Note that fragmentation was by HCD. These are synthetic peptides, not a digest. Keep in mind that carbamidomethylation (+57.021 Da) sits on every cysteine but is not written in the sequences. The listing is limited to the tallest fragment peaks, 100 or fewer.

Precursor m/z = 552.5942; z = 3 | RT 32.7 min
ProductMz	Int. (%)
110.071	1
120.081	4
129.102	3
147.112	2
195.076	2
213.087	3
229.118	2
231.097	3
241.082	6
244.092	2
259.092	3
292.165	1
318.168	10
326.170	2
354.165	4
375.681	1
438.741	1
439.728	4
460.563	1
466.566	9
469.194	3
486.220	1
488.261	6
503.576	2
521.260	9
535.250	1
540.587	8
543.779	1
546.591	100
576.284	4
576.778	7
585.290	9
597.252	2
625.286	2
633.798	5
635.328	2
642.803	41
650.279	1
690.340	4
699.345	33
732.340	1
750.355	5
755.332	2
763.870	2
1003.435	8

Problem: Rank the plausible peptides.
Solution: EELDQYKDFGFHK, 99%

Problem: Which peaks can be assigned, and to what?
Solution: imm. H (110.071), imm. F (120.081), y1-H2O+ (129.102), y1+ (147.112), LD internal (229.118), a2+ (231.097), b2-H2O+ (241.082), DQ internal (244.092), b2+ (259.092), YK internal (292.165), y5++ (318.168), b3-H2O+ (354.165), y6++ (375.681), y7++ (439.728), y11+++ (466.566), b4-H2O+ (469.194), ELDQ internal (486.220), y4+ (488.261), y8++ (521.260), DQYK internal (535.250), parent-H2O+++ (546.591), y9-H2O++ (576.284), y9-NH3++ (576.778), y9++ (585.290), b5-H2O+ (597.252), y10-H2O++ (633.798), y5+ (635.328), y10++ (642.803), y11-H2O++ (690.340), y11++ (699.345), y6-H2O+ (732.340), y6+ (750.355), b12++ (755.332), y12++ (763.870), b8-H2O+ (1003.435)